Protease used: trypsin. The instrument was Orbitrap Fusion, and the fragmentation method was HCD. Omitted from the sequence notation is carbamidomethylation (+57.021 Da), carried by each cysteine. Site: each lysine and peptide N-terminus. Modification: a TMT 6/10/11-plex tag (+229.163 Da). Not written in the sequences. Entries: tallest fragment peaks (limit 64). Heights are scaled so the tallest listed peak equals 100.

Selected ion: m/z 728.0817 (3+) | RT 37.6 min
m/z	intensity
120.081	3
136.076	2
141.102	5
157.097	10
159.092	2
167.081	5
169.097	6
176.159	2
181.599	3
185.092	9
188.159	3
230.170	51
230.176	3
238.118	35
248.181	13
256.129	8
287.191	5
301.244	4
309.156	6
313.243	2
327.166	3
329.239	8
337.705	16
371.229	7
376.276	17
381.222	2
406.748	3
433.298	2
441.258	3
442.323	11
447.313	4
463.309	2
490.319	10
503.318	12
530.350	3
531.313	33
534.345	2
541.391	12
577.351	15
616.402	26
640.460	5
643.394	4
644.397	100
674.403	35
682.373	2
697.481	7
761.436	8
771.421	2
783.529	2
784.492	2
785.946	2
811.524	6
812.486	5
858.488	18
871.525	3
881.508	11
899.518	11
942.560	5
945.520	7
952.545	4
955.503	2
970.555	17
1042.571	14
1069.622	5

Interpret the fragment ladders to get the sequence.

At charge 3+, a precursor m/z of 728.0817 gives a neutral mass of 2181.223 Da.

We read the y series from the C-terminus, starting from water plus a proton (19.018):
y1 376.276: +357.258 = K(+229.16)
y2 490.319: +114.043 = N
y3 577.351: +87.032 = S
y4 674.403: +97.052 = P
y5 761.436: +87.033 = S
y6 858.488: +97.052 = P
y7 945.520: +87.032 = S
y8 1042.571: +97.051 = P
Remaining mass between the last y ion and MH+: 1139.66 = a gap (residues unknown)

Series: b; read from: N-terminus; start: a proton (1.007):
b1 287.191: +286.184 = G with the terminal +229.16
b3 531.313: +244.122 = perhaps F + P, or L/I + M (order unknown)
b4 644.397: +113.084 = L/I
b6 812.486: +168.089 = perhaps A + P (order unknown)
b7 899.518: +87.032 = S
b8 970.555: +71.037 = A
b9 1069.622: +99.067 = V

The complement of y 1042.571 lies 71.04 from b 1069.622: A

Putting the steps together: G(244.122 Da)L(168.089 Da)SAVAPSPSPSNK. This is not a full sequence. Each L may be isoleucine.

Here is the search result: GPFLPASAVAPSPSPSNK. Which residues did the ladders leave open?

244.122 = PF (calculated 244.121)
168.089 = PA (calculated 168.090)
The whole peptide comes to 2181.220 Da, against 2181.223 measured.

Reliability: 0.99
Marked peaks:
644.397 → b4
230.170 → whole tag
674.403 → y4
238.118 → internal-PAS-18
531.313 → b3
616.402 → a4
858.488 → y6
376.276 → y1
970.555 → b8
337.705 → y4^2+
577.351 → y3
1042.571 → y8
503.318 → a3
881.508 → b7-18
899.518 → b7
157.097 → internal-PS-28
490.319 → y2
185.092 → internal-PS
761.436 → y5
256.129 → internal-PAS
945.520 → y7
169.097 → internal-PA
942.560 → a8
141.102 → internal-PA-28
812.486 → b6
167.081 → internal-PS-18
287.191 → b1
1069.622 → b9
952.545 → b8-18
327.166 → internal-PASA
871.525 → a7
120.081 → immonium F
381.222 → y5^2+
784.492 → a6